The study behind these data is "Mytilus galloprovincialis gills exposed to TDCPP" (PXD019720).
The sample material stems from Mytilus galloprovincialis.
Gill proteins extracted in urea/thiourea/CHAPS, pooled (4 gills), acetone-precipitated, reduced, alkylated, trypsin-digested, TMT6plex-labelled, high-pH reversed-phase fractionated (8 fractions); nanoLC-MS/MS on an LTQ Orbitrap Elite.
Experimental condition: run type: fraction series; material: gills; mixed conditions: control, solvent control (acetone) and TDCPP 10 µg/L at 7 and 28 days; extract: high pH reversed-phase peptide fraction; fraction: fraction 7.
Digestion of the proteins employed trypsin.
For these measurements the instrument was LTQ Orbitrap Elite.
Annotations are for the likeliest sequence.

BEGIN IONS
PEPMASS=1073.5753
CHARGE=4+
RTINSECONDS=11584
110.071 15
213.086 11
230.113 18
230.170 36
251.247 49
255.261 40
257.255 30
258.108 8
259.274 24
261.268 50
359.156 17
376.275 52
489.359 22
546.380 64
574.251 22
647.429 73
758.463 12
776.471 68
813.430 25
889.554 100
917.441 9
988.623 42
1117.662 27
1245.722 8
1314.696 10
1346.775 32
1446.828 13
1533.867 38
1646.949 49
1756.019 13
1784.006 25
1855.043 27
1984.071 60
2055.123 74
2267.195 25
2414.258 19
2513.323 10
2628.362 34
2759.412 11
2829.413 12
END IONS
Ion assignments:
376.28,y1 +K(tmt)
489.36,y2 +I
546.38,y3 +G
647.43,y4 +T
776.47,y5 +E
889.55,y6 +L
988.62,y7 +V
1117.66,y8 +E
1245.72,y9 +Q
1346.78,y10 +T
813.43,b6
1446.83,b9 +K(tmt)YL
1533.87,b10 +S
1646.95,b11 +I
1784.01,b12 +H
1855.04,b13 +A
1984.07,b14 +E
2055.12,b15 +A
2267.20,b17 +PD
2414.26,b18 +F
2513.32,b19 +V
2628.36,b20 +D
1314.70,b20^2
2759.41,b21 +M
758.46,y5-18
2829.41,b22-17
1756.02,a12
213.09,int(PD)
230.11,int(TQ)
258.11,int(QE)
359.16,int(TQE)
574.25,int(PDFVD)
110.07,H immonium
230.17,whole tag
Peptide call: (tmt)-GPVNTDK(tmt)YLSIHAEAPDFVDMSVTQEVLETGIK(tmt) (99%)
PTMs: a TMT 6/10/11-plex tag on the N-terminus, a TMT 6/10/11-plex tag on K7 and a TMT 6/10/11-plex tag on K33 | Chemical formula: C183[13C]12H311N42[15N]3O60S | Calculated mass: 4290.2702 Da | Mass error: +0.4 ppm | Cleavages seen: 23 of 32 | Protein's organism: Mytilus galloprovincialis | Observed mass: 4290.272 Da | Residues the ladder does not order: G1-D6, K7-L9, P16-D17, S22-V23